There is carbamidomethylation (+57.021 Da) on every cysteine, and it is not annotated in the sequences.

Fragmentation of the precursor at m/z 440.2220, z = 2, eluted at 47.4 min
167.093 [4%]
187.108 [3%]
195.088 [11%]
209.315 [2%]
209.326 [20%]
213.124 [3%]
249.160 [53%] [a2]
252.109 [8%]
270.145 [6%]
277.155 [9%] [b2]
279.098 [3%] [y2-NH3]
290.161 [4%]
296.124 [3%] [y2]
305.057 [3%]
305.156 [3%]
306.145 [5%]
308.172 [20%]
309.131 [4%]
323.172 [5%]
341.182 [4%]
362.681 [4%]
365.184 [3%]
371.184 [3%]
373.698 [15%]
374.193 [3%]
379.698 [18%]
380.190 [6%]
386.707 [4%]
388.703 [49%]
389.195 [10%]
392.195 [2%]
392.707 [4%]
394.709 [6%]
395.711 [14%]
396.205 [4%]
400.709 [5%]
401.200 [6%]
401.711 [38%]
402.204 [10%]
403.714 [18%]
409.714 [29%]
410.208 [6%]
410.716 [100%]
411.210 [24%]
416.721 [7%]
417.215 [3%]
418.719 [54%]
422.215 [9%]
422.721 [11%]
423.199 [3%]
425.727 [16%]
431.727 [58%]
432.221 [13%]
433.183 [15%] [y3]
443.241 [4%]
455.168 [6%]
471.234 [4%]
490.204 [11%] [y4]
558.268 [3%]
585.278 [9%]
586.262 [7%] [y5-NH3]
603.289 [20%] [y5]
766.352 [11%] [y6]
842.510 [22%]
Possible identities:
- LYLGHNY [0.90]
Calculated mass: 878.4287 Da
Share of listed intensity explained: 16%
Bond coverage: 5 of 6
Source protein: Serotransferrin (Tf, Q921I1)
Position in protein: 332-338
Protein's organism: Mus musculus
Cleavage: one end was not made by the enzyme
Residues whose order the peaks leave open: N6-Y7

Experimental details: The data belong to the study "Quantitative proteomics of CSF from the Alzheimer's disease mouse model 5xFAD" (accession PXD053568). Organism of origin: Mus musculus. The sample: material: cerebrospinal fluid. The protein sample was treated with trypsin for digestion. Recorded with HCD fragmentation (instrument: Q Exactive HF).